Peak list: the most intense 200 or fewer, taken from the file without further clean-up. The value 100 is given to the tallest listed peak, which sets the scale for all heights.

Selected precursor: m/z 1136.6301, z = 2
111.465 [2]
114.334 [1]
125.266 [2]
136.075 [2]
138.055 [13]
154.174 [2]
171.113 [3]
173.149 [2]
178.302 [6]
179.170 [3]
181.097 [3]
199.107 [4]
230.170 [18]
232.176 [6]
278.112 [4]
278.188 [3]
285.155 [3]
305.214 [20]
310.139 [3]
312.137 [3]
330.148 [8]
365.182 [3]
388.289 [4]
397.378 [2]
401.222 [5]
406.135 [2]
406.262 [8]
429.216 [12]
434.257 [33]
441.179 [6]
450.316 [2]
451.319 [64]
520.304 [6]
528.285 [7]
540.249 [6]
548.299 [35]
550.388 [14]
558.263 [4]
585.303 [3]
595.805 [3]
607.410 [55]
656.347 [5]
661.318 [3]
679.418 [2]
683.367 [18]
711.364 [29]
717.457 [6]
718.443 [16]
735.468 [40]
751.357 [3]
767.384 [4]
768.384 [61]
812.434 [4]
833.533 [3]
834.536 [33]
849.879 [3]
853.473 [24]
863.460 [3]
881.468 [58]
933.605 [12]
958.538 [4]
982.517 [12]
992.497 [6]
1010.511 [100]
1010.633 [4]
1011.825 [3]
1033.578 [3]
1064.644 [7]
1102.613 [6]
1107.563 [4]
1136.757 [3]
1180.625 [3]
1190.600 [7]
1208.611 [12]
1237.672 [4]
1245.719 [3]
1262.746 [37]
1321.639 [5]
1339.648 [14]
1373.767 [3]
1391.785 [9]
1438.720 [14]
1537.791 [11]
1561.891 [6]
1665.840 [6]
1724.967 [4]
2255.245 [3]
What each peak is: 451.319: y1, 550.388: y2, 607.410: y3, 735.468: y4, 834.536: y5, 933.605: y6, 1064.644: y7, 1262.746: y9, 1391.785: y10, 1561.891: y12, 1724.967: y13, 434.257: b1, 548.299: b2, 711.364: b3, 768.384: b4, 881.468: b5, 1010.511: b6, 1107.563: b7, 1208.611: b8, 1339.648: b9, 1438.720: b10, 1537.791: b11, 1665.840: b12, 717.457: y4-H2O, 718.443: y4-NH3, 1245.719: y9-NH3, 1373.767: y10-H2O, 751.357: b4-NH3, 863.460: b5-H2O, 992.497: b6-H2O, 1190.600: b8-H2O, 1321.639: b9-H2O, 406.262: a1, 520.304: a2, 683.367: a3, 853.473: a5, 982.517: a6, 171.113: int(GI), 181.097: int(PT-H2O), 199.107: int(PT), 278.112: int(NY), 285.155: int(VQG), 312.137: int(PTM-H2O), 330.148: int(PTM), 429.216: int(PTMV), 528.285: int(PTMVV), 656.347: int(PTMVVQ), 136.075: imm Y, 305.214: intact tag
Candidate: (+304.21)-ENYGIEPTMVVQGVK(+304.21) - 0.99
Mods: a TMTpro tag on the N-terminus and a TMTpro tag on K15
Calculated monoisotopic mass: 2271.2430 Da
Precursor mass error: +1.2 ppm
Intensity explained: 85%
Backbone bonds with an ion: 14 of 14
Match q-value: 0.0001
From protein: Ubiquitin-like modifier-activating enzyme 6 (Uba6, Q8C7R4)
Taxon: Mus musculus

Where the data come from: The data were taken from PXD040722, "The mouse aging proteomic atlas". Source organism: Mus musculus. Conditions of this sample: strain: C57BL/6J; genotype: wild type; mixed in run: ages 6, 15, 24 and 30 months. Peptides were produced with trypsin as the protease. These spectra were measured on Orbitrap Fusion Lumos.